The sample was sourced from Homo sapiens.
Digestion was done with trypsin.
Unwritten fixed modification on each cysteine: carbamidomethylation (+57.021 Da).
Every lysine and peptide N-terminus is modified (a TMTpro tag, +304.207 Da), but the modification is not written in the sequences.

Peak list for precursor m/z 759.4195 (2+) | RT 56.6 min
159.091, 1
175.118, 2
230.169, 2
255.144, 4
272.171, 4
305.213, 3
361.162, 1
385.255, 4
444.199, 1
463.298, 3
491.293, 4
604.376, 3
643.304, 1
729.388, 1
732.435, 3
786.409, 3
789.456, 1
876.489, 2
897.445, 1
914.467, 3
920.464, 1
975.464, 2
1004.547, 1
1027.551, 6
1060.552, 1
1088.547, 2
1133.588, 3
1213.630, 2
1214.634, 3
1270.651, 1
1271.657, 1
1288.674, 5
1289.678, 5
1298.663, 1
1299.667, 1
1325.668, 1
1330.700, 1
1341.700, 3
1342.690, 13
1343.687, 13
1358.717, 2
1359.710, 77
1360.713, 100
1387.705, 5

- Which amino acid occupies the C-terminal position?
  It is arginine (R).

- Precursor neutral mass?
  That works out to 1516.824 Da: (m/z − 1.00728) × 2.

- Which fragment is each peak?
  175.12 → y1
272.17 → y2
385.26 → y3
729.39 → y6
786.41 → y7
914.47 → y8
1027.55 → y9
491.29 → b1
604.38 → b2
732.44 → b3
789.46 → b4
876.49 → b5
1004.55 → b6
1133.59 → b7
255.14 → y2-NH3
897.45 → y8-NH3
463.30 → a1
159.09 → imm(W)
305.21 → cleaved tag

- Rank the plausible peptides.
  * WLQGSQELPR, probability 0.99

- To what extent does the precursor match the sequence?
  Theory gives m/z 759.4234; the error is then -5.1 ppm.